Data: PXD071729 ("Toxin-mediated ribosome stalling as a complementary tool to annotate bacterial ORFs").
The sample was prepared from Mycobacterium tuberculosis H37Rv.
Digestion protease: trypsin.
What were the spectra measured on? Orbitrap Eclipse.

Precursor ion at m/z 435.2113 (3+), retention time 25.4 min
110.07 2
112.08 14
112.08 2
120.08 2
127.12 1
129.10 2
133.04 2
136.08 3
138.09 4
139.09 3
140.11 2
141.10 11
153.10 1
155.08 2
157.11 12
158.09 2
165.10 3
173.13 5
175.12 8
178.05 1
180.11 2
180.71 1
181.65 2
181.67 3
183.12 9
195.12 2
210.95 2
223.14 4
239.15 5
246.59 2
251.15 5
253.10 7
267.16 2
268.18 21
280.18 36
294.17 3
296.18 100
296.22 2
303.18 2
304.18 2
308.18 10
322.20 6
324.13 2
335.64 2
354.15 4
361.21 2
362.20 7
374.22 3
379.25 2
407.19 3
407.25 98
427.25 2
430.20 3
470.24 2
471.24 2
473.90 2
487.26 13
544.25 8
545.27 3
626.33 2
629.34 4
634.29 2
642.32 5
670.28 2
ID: RGSENLC[Carbamidomethyl]PQSR
Match probability: 90%
Error: +1.7 ppm
Cleavages seen: 4 of 10
Protein: Probable alcohol dehydrogenase AdhA (adhA, P9WQC1)
Position in protein: 117-127
Peak assignments: {"y1": 175.12, "y4": 487.26, "b4": 430.20, "b5": 544.25, "y1-H2O": 157.11, "y1-NH3": 158.09, "y4-NH3": 470.24, "C(cam) immonium": 133.04}